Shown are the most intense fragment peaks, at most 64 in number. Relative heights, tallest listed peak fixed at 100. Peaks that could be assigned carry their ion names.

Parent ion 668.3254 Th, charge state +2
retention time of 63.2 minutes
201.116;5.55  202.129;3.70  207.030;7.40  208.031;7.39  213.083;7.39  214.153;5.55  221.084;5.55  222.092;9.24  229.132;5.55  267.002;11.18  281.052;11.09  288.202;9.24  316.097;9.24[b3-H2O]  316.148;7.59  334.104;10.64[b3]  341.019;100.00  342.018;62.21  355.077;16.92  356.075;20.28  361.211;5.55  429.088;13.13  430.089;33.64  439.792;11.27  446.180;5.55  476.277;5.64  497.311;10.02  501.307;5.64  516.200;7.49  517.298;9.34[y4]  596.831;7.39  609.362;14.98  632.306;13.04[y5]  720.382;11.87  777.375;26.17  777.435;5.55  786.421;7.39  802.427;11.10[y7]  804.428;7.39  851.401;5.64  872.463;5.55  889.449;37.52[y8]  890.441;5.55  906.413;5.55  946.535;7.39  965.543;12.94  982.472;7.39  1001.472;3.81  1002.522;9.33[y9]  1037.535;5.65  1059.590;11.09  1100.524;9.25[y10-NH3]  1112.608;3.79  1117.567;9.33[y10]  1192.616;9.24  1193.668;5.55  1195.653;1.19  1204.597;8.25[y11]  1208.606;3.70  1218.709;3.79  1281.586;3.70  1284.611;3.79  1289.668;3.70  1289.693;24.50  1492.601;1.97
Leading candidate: MSDLSGLDVGWR
Reliability: 99%
Modifications: none
Error: +5.5 ppm
Share of listed intensity explained: 17%
Observed mass: 1334.636 Da
Residues the ladder does not order: G6-L7, V9-R12

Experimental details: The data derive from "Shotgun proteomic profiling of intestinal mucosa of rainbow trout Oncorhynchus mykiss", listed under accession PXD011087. Sampled organism(s): Oncorhynchus mykiss. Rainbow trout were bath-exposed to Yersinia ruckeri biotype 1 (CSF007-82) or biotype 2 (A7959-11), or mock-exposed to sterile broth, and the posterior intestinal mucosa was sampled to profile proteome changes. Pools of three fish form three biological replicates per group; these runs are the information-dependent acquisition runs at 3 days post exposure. Experimental condition: material: posterior intestinal mucosa; treatment: mock exposure (sterile tryptic soya broth); time: 3 days post exposure; extract: FASP tryptic digest. Enzymatic digestion was performed using trypsin. For these measurements the instrument was TripleTOF 5600.